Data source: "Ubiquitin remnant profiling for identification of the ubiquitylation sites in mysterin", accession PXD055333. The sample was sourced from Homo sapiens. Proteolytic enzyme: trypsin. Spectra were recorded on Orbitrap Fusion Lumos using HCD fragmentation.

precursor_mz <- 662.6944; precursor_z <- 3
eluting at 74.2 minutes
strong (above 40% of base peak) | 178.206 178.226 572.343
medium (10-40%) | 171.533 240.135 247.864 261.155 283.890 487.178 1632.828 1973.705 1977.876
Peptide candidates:
1) DDQQVFIQK(gg)VVPITNK (prob. 60%)
Annotation: 261.155: y2 | 487.178: b4 | 572.343: y5